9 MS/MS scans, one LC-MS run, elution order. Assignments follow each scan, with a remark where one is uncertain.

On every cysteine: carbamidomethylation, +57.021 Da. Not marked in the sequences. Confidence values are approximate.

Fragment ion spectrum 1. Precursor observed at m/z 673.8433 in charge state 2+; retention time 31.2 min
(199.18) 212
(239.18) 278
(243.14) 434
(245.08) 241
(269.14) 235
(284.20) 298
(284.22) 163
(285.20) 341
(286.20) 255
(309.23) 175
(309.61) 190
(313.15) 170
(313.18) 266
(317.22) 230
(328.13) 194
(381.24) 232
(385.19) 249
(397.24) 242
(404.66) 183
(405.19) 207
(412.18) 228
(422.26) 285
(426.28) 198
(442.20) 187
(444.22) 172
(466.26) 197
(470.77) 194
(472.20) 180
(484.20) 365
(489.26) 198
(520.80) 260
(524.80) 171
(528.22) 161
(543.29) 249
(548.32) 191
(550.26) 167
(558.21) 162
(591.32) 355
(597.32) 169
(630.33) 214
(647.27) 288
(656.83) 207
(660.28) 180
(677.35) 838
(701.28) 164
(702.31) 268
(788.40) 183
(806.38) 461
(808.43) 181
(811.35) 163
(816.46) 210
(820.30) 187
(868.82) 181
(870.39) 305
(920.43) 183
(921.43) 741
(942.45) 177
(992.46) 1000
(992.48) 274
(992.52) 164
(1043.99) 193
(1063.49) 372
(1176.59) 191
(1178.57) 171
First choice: GILAADES(fo)TGSVAK [0.40] / GILAADESTGS(fo)VAK [0.30] / GILAADEST(fo)GSVAK [0.20]
Neutral mass: 1345.672 Da
Marked peaks for the leading candidate:
ion	m/z
b3	284.20
y3	317.22
b5	426.28
y7	677.35
y9	921.43
y10	992.46
y11	1063.49
y12	1176.59

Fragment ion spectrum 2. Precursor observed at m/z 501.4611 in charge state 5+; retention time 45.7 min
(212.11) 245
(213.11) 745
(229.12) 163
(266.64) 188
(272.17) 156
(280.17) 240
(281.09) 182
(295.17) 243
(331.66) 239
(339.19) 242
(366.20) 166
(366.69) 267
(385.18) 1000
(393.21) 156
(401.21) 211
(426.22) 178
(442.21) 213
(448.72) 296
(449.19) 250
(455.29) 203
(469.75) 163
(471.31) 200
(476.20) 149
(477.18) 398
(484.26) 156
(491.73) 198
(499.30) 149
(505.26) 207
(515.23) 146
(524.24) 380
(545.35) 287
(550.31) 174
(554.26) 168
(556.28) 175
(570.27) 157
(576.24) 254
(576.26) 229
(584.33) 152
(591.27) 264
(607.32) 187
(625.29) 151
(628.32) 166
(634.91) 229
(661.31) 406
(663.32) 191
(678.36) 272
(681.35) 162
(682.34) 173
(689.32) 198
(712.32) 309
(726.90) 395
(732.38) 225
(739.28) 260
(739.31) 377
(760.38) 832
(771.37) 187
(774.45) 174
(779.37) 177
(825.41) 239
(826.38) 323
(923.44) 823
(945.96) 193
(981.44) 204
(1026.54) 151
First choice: ALSDHHVYLEGTLLKPNMVTAGH [0.85]
PTMs: none; Precursor error: +0.1 ppm; Neutral mass: 2502.269 Da
Marked peaks:
ion	m/z
b3	272.17
y4	385.18
int. SDHH	477.18
y5	484.26
int. VYLE	505.26
b5	524.24
b6	661.31
y7-NH3	712.32
a7	732.38
b7	760.38
y8	826.38
b8	923.44

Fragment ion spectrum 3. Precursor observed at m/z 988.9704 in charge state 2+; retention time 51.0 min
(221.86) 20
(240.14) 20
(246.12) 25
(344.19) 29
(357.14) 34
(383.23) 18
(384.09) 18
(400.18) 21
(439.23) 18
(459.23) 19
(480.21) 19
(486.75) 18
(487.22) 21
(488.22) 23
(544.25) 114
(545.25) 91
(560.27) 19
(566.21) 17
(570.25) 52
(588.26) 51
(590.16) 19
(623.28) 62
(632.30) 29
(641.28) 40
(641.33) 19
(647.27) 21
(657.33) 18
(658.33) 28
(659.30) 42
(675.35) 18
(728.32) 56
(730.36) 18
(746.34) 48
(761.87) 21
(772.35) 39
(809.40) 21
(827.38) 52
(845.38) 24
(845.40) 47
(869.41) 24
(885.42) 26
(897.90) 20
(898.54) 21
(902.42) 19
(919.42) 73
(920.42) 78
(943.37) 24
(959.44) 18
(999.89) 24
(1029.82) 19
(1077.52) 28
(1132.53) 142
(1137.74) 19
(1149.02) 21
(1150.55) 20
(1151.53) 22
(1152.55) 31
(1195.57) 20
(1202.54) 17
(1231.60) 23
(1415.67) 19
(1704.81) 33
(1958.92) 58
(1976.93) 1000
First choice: GTGGVDTASVGGVFDISNAD(-h2o)R [0.55] / GTGGVDTASVGGVFDIS(-h2o)NADR [0.25] / GTGGVDTASVGGVFD(-h2o)ISNADR [0.05]
Neutral mass: 1975.926 Da
Marked peaks for the leading candidate:
ion	m/z
b6	487.22
y5	544.25
a7	560.27
b7-H2O	570.25
b7	588.26
b8-H2O	641.28
y6	657.33
b8	659.30
b9-H2O	728.32
b9	746.34
y7	772.35
b10-H2O	827.38
b10	845.40
b11	902.42
y8	919.42
y8 13C	920.42
b12	959.44
y11	1132.53
y12	1231.60
b16-H2O	1415.67
y17	1704.81
prec	1976.93

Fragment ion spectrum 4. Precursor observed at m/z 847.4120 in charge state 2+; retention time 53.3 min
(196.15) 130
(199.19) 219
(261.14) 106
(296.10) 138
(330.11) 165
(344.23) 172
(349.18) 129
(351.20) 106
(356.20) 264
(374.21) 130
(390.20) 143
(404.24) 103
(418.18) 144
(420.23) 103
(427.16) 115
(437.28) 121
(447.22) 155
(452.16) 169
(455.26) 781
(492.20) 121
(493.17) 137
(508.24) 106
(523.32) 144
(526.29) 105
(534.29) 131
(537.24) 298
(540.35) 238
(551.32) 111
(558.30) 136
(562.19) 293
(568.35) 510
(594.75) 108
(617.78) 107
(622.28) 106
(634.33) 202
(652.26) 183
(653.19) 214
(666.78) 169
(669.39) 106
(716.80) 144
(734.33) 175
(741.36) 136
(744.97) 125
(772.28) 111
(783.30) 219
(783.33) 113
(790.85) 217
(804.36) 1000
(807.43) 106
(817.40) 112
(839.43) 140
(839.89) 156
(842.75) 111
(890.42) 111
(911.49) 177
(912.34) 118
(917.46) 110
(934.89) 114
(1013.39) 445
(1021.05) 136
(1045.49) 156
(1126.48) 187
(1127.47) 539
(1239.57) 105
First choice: VINQILTEMDGMS(fo)SK [0.45] / VINQILTEMDGMSS(fo)K [0.45]
Neutral mass: 1692.809 Da
Marked peaks for the leading candidate:
ion	m/z
y3	349.18
int. INQ	356.20
b4	455.26
y5	537.24
a5	540.35
b5-NH3	551.32
b5	568.35
y6	652.26
y7	783.30
y8	912.34
y9	1013.39
y10	1126.48
y11	1239.57

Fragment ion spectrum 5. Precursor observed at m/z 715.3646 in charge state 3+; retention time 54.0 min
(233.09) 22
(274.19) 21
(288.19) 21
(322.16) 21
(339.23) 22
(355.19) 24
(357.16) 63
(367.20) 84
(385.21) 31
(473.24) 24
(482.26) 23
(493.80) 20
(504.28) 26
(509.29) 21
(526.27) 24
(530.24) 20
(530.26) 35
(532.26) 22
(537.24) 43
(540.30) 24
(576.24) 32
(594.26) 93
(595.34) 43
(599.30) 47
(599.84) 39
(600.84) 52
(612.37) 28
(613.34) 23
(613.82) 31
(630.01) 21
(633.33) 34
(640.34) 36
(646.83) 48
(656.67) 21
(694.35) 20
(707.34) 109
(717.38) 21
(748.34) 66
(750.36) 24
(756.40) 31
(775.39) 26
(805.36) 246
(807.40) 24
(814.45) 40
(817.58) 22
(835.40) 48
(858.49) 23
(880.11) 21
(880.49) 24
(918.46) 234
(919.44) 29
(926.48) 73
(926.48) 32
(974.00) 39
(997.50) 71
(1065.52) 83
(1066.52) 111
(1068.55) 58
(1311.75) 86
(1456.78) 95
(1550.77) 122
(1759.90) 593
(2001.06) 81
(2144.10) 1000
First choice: (fo)-DLKPIKPMQFLGDEETVR [0.85]
PTMs: formylation on the N-terminus; Precursor error: -12.3 ppm; Neutral mass: 2143.072 Da
Marked peaks:
ion	m/z
y2	274.19
int. PMQ	357.16
b3-H2O	367.20
b3	385.21
b4	482.26
y4	504.28
b9++	540.30
b5	595.34
b10++	613.82
y16+++	630.01
y5	633.33
y6	748.34
b13++	756.40
y13++	775.39
y7	805.36
y8	918.46
y9	1065.52
y15	1759.90
y17	2001.06
prec	2144.10

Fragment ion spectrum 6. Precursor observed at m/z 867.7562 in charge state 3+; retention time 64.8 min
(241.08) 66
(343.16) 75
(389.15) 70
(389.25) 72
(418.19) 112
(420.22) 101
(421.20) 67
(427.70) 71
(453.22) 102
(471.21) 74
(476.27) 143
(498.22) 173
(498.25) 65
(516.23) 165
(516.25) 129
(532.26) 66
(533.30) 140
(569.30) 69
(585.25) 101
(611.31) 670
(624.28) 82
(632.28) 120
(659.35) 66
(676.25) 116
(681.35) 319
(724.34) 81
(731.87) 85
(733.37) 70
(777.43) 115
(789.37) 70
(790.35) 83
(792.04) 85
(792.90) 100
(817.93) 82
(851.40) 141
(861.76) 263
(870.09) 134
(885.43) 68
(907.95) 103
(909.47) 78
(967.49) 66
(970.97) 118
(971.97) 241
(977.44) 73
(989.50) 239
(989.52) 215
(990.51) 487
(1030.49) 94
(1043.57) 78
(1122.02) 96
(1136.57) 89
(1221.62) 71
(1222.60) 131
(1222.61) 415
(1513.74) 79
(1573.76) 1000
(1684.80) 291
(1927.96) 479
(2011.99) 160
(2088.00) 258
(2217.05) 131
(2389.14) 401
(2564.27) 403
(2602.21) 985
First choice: GHSGWVTQ(deam)IATTPQFPDMILSASR [0.65] / GHSGWVTQIATTPQFPDMILSASR picked at isotope +1 [0.25]
Neutral mass: 2600.247 Da
Marked peaks for the leading candidate:
ion	m/z
y4	420.22
y5	533.30
b6	624.28
y12++	681.35
b14-H2O++	724.34
y13++	731.87
b14++	733.37
y7	777.43
y15++	817.93
prec-H2O+++	861.76
y9	989.50
y10	1136.57
b12-H2O	1222.60

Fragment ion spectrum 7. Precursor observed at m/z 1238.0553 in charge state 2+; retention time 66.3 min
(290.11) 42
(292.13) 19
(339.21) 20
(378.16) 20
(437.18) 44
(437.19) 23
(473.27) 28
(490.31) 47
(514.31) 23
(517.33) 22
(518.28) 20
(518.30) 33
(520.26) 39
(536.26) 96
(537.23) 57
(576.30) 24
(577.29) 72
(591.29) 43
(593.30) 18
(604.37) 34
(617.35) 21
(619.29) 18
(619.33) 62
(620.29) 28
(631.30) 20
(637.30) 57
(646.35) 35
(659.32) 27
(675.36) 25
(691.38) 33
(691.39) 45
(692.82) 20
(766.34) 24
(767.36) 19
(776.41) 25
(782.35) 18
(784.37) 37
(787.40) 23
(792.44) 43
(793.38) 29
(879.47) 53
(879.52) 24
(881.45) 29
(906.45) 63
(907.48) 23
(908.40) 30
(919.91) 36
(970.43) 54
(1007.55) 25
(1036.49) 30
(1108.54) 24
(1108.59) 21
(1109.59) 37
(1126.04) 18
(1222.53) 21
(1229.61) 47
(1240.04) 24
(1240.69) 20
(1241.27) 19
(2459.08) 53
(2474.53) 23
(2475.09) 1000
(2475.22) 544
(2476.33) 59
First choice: (fo)-GFGFVTFENPEDAKDAMAAMNGK [0.40]
Neutral mass: 2474.096 Da
Marked peaks:
ion	m/z
b3	290.11
b4	437.19
y5	520.26
b5	536.26
y6	591.29
b6-H2O	619.29
b6	637.30
b7-H2O	766.34
b7	784.37
y8	793.38
y9	908.40
y17++	919.91
y18++	970.43
y10	1036.49
prec	2475.09

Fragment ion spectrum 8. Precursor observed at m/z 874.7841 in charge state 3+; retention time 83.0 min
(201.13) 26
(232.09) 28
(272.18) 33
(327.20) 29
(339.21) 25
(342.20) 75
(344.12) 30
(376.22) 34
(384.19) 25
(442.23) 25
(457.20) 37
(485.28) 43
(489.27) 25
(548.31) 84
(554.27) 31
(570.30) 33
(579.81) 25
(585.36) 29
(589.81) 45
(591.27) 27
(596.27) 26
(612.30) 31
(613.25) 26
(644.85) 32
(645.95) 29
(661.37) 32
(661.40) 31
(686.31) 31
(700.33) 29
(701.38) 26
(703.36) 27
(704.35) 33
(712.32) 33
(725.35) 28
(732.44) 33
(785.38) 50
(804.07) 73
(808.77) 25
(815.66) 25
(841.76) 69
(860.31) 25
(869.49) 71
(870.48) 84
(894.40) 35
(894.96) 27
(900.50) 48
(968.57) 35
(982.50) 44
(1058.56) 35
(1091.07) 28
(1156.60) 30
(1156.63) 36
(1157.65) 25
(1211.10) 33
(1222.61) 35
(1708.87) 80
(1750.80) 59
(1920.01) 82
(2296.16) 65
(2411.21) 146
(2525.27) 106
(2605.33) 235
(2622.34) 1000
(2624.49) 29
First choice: VINDNFVIVEGLMSTVHAITATQK with a sodium ion in place of a proton (+21.982 Da) (unlocalised) [0.40]
Neutral mass: 2621.330 Da
Marked peaks:
ion	m/z
b3	327.20
y3	376.22
b4	442.23
y5	548.31
y11-NH3++	570.30
y6	661.40
b6-NH3	686.31
y7	732.44
b7-NH3	785.38
y22+++	804.07
y8	869.49
y9	968.57
y20++	1091.07
y11	1156.63
b11	1222.61
y18	1920.01
y21	2296.16

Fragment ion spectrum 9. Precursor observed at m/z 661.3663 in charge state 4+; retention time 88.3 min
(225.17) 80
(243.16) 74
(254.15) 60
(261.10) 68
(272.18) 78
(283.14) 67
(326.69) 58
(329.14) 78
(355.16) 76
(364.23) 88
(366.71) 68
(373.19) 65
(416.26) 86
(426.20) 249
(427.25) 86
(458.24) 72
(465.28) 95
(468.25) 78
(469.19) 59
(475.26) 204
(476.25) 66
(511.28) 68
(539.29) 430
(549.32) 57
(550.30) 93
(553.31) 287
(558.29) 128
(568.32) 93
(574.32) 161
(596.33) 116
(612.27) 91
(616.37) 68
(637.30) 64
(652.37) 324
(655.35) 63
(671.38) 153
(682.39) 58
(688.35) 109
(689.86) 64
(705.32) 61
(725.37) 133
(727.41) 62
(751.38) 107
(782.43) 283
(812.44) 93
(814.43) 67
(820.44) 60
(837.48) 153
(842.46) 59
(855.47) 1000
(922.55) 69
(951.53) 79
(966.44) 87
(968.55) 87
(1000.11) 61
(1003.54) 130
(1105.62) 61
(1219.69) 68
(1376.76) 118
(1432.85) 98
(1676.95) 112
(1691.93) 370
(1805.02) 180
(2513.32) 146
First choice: unassigned
Neutral mass: 2641.436 Da

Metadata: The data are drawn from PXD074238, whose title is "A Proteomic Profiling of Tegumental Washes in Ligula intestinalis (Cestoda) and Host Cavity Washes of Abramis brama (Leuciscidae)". The study characterises the host–parasite interface between Ligula intestinalis plerocercoids and their fish host, the common bream. Proteomes of tegumental washes from the parasite surface and of body cavity washes from infected and uninfected bream were compared, with each sample run in duplicate. Cleavage enzyme: trypsin. The data come from timsTOF Pro.